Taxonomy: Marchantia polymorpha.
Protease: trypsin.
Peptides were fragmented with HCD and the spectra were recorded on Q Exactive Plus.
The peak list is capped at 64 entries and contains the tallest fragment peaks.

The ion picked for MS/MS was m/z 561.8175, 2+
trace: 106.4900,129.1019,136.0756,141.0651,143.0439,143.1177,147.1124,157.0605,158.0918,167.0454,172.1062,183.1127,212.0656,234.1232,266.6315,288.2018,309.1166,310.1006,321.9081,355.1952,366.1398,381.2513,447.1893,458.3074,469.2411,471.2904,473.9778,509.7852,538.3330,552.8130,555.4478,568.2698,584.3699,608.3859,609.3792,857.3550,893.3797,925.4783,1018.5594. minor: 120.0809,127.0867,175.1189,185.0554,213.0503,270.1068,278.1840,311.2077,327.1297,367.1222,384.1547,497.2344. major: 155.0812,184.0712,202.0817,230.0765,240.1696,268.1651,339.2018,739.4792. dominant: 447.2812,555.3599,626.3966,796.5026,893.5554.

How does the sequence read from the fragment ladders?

The precursor's neutral mass is 1121.620 Da, given m/z 561.8175 and charge 2+.

Here is the y series, read from the C-terminus and starting from water plus a proton (19.018):
y1 175.1189: +156.1011 = R
y2 288.2018: +113.0829 = L/I
y4 458.3074: +170.1056 = tentatively A + V, or G + L/I, order unknown
y5 555.3599: +97.0525 = P
y6 626.3966: +71.0367 = A
y7 739.4792: +113.0826 = L/I
y8 796.5026: +57.0234 = G
y9 893.5554: +97.0528 = P
The whole peptide (MH+) lies 229.07 above the last y ion, matching tentatively D + N, order unknown

From a start of one proton (1.007), the b ions read from the N-terminal end:
b2 230.0765: +229.0692 = tentatively D + N, order unknown
b3 327.1297: +97.0532 = P
b4 384.1547: +57.0250 = G
b5 497.2344: +113.0797 = L/I
b6 568.2698: +71.0354 = A

So far the sequence reads (229.0692 Da)PGLAP(170.1056 Da)LR, with masses in place of the unread parts. L is written for L/I.

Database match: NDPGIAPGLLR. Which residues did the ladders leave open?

Gap 229.0692 -> ND (229.070)
Gap 170.1056 -> GL (170.106)
Total: 1121.619 Da calculated, 1121.620 Da from the precursor.

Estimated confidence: 99%
Identified fragments: int PG-CO = 127.0867, int PG = 155.0812, y1-NH3+ = 158.0918, y1+ = 175.1189, a2+ = 202.0817, b2-H2O+ = 212.0656, b2-NH3+ = 213.0503, b2+ = 230.0765, int PGI = 268.1651, int DPG = 270.1068, y5++ = 278.1840, y2+ = 288.2018, b3-H2O+ = 309.1166, b3-NH3+ = 310.1006, b3+ = 327.1297, int PGIA = 339.2018, b4-H2O+ = 366.1398, b4-NH3+ = 367.1222, int PGLL = 381.2513, b4+ = 384.1547, y9++ = 447.2812, y4+ = 458.3074, a5+ = 469.2411, b5+ = 497.2344, y5-NH3+ = 538.3330, parent-H2O++ = 552.8130, y5+ = 555.3599, b6+ = 568.2698, y6+ = 626.3966, y7+ = 739.4792, y8+ = 796.5026, y9+ = 893.5554